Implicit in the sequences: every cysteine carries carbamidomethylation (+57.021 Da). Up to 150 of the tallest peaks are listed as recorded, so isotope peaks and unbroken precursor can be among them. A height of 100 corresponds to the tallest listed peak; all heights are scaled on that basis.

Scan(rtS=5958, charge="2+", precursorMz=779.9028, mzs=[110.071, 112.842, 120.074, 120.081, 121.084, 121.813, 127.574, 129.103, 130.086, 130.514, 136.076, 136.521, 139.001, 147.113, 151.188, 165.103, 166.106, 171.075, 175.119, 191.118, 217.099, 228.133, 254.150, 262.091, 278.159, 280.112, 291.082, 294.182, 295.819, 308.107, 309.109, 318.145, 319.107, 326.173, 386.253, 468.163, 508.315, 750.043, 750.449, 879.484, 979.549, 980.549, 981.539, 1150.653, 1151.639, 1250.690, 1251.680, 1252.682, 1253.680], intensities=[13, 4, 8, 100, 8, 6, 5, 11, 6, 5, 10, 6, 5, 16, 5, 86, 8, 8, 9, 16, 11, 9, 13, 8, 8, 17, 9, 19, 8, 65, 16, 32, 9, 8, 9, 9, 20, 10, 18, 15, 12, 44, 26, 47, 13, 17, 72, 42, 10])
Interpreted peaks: y1 147.113 | y2 294.182 | y4 508.315 | y6 750.449 | y7 879.484 | y10 1150.653 | y11 1251.680 | b2 308.107 | y1-H2O 129.103 | y1-NH3 130.086 | a2 280.112 | int. CTG 319.107 | F immonium 120.081 | F immonium iso1 121.084 | b2 iso1 309.109 | y11 iso1 1252.682 | y11 iso2 1253.680
Suggested sequence: FCTGLTQ(+0.98)IETLFK, 98%
Formula: C71H111N15O22S
Calculated mass: 1557.7749 Da
Bond coverage: 7 of 12
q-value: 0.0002
Source protein: Creatine kinase B-type (Ckb, Q04447)
Protein's organism: Mus musculus

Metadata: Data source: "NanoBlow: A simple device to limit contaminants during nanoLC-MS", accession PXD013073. Sample species: Mus musculus. Digestion of the proteins employed trypsin. Data were collected with HCD fragmentation on Q Exactive.